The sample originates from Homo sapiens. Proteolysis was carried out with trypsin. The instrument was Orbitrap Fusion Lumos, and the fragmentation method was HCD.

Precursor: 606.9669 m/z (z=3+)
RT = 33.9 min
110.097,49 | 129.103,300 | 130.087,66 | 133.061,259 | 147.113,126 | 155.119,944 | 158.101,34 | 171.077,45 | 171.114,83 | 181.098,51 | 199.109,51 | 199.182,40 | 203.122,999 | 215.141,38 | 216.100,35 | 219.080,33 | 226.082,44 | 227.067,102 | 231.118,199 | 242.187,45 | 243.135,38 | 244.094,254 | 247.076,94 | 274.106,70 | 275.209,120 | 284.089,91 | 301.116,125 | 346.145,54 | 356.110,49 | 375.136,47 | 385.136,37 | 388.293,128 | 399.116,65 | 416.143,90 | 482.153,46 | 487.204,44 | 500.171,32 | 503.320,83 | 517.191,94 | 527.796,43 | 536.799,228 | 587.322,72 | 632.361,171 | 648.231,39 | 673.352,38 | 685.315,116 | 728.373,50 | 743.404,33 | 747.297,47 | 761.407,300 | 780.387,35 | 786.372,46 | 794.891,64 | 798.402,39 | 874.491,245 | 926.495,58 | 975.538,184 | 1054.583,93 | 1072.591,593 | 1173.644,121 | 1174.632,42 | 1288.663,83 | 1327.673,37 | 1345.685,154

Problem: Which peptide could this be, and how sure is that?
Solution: VMDQGDTPTLEEDLKK
Reliability: very strong
Runners-up: none

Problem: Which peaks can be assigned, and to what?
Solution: y1 147.11, y2 275.21, y3 388.29, y4 503.32, y5 632.36, y6 761.41, y7 874.49, y8 975.54, y9 1072.59, y9++ 536.80, y10 1173.64, y10++ 587.32, y11 1288.66, y12 1345.69, y12++ 673.35, y14++ 794.89, b2 231.12, b3 346.15, b7 747.30, y1-H2O 129.10, y1-NH3 130.09, y6-H2O 743.40, y9-H2O 1054.58, y9-H2O++ 527.80, y12-H2O 1327.67, y13-H2O++ 728.37, y14-NH3++ 786.37, a2 203.12, internal TP-CO 171.11, internal TP-H2O 181.10, internal TP 199.11, internal TL 215.14, internal DQ-CO 216.10, internal MD-CO 219.08, internal LK 242.19, internal LE 243.14, internal DQ 244.09, internal MD 247.08, internal GDT 274.11, internal DQG 301.12, internal MDQ 375.14, internal DQGD 416.14, internal LEED 487.20

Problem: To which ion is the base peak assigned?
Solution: m/z 203.122 is a2: the first 2 residues (VM), charge 1+, minus CO.

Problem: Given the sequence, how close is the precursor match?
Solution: Against the calculated m/z of 606.9645, the error is +3.9 ppm.